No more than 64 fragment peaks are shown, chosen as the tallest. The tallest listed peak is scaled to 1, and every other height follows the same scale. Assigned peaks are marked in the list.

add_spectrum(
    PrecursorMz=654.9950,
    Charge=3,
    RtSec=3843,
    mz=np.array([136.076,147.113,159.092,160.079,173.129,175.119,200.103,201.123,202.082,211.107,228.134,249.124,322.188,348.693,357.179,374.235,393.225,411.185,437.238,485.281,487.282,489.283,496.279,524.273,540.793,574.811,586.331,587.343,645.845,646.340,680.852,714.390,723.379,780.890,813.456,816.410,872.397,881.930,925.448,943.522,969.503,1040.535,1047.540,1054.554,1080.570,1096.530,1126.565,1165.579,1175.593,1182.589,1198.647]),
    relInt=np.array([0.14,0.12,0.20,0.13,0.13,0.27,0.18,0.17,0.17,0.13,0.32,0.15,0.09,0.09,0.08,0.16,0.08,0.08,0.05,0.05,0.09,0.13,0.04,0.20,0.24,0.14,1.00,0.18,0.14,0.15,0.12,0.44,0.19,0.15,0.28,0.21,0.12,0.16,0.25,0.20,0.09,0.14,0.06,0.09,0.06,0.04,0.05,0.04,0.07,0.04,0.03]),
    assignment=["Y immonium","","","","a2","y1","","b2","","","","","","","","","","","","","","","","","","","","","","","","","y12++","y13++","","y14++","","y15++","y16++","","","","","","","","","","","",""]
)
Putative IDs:
- ISMADYVSGELEHVTRR - 90%
PTMs: none
Bonds covered: 6 of 16
Taxon: Mus musculus
Observed mass: 1961.963 Da
Residues the ladder does not order: Y6-R16

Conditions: The origin of the sample is Mus musculus. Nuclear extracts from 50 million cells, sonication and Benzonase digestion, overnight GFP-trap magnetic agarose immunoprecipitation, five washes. Sample details: material: nuclear extract; extract: GFP-trap immunoprecipitate. Proteins were digested with trypsin. Measured on Q Exactive HF-X (HCD).